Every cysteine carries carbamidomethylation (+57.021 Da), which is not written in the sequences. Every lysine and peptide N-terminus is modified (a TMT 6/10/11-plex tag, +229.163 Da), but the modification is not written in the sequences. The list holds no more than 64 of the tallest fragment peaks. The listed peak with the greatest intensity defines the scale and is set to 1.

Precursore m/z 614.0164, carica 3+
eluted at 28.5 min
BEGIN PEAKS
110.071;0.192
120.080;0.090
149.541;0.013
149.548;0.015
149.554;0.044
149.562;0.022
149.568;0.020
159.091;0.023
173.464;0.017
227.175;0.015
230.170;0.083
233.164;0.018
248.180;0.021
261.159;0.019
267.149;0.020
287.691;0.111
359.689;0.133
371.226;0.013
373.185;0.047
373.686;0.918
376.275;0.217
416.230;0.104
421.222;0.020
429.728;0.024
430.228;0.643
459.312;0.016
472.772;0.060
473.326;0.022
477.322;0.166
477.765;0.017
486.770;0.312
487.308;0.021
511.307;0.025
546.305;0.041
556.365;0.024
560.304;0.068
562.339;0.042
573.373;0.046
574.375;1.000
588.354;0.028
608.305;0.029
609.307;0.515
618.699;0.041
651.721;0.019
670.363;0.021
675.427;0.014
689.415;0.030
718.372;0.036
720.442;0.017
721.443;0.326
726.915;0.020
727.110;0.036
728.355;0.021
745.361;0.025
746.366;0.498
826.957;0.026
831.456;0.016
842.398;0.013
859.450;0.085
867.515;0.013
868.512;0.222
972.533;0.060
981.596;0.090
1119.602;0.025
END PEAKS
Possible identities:
1) TYDHLLFFPTK	very strong, 99%
Monoisotopic mass: 1839.0337 Da
Error: -3.4 ppm
Explained intensity: 84%
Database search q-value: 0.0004
Species: Chaetomium thermophilum
Peak identities: y1 +K = 376.275, y2 +T = 477.322, y3 +P = 574.375, y3^2 = 287.691, y4 +F = 721.443, y5 +F = 868.512, y6 +L = 981.596, b3 +TYD = 609.307, b4 +H = 746.366, b4^2 = 373.686, b5 +L = 859.450, b5^2 = 430.228, b6 +L = 972.533, b6^2 = 486.770, b7 +F = 1119.602, b7^2 = 560.304, y2-18 = 459.312, y3-18 = 556.365, b4-18 = 728.355, b5-18^2 = 421.222, b6-18^2 = 477.765, a4 = 718.372, a5 = 831.456, int. LL = 227.175, int. LF-28 = 233.164, int. LF = 261.159, Imm-H = 110.071, Imm-F = 120.080, tag ion = 230.170

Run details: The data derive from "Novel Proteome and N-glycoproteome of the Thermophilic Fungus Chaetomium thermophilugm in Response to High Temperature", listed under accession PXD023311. Sample origin: Thermochaetoides thermophila. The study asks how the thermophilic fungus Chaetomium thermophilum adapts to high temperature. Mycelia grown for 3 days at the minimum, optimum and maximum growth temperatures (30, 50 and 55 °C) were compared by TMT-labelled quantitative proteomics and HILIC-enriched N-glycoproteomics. Experimental condition: strain: CGMCC 3.17990; material: mycelium; medium: CCM medium; time: 3 days growth; temperature: 30, 50 and 55 °C mixed in one TMT set; fraction: 2. The digesting enzyme was trypsin. Fragmentation was carried out by HCD, with Q Exactive Plus as the instrument.